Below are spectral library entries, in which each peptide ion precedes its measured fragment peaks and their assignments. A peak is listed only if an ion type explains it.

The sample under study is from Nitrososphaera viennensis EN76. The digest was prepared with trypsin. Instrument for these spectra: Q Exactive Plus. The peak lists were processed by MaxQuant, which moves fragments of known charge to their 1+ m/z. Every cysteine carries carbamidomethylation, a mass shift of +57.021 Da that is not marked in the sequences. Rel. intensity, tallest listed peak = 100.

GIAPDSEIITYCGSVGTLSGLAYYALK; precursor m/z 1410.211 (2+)
213.0861 3 internal PD
260.1979 6 y2
284.1262 5 internal APD
300.1194 12 internal PDS
331.2347 9 y3
429.1609 38 internal PDSE
494.2981 17 y4
542.2445 39 internal PDSEI
642.3080 3 a7
655.3253 17 internal PDSEII
657.3618 15 y5
670.3055 16 b7
728.3976 22 y6
755.3928 5 a8
765.3820 5 b8-H2O
783.3836 35 b8
896.4608 9 b9
898.4993 8 y8
985.5338 16 y9
1098.6077 4 y10
1199.6877 6 y11
1256.6962 32 y12
1355.7510 8 y13
1499.7988 21 y15
1659.8458 61 y16
1822.9019 48 y17
1923.9581 100 y18
2037.0266 68 y19
2150.0918 4 y20
Assignment confidence: 99%

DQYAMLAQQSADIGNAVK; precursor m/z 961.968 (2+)
147.1125 10 y1
227.0663 7 b2-NH3
235.1089 6 internal YA
244.0927 100 b2
366.1465 7 internal YAM
407.1555 57 b3
461.1669 5 b4-NH3
478.1926 59 b4
488.2818 39 y5
601.3672 26 y6
609.2337 25 b5
716.3929 4 y7
722.3214 13 b6
874.4639 30 y9
1002.5240 22 y10
1112.5660 14 y11-H2O
1130.5782 23 y11
1201.6119 78 y12
1314.6904 21 y13
Assignment confidence: 99%